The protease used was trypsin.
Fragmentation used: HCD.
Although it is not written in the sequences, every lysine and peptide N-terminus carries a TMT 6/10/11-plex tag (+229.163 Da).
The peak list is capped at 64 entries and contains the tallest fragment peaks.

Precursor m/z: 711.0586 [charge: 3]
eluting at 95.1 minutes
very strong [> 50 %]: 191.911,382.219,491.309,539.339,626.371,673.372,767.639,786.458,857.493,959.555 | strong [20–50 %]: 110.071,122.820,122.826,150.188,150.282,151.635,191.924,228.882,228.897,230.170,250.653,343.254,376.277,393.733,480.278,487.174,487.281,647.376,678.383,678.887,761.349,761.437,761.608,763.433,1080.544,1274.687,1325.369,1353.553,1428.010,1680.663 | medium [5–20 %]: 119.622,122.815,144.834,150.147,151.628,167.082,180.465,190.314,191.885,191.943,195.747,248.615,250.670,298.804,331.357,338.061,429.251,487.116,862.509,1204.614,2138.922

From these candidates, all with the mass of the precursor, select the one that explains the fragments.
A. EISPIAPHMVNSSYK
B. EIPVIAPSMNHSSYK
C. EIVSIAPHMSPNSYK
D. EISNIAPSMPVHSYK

(D)
Matched b and y ions per candidate: 3 for A, 3 for B, 3 for C and 12 for D.

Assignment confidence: 0.95
Assigned peaks: H immonium (110.071), tag ion (230.170), y1+ (376.277), y4++ (382.219), y6++ (480.278), y2+ (539.339), y3+ (626.371), b4+ (673.372), y4+ (763.433), b5+ (786.458), b6+ (857.493), y5+ (862.509), y6+ (959.555), y9+ (1274.687)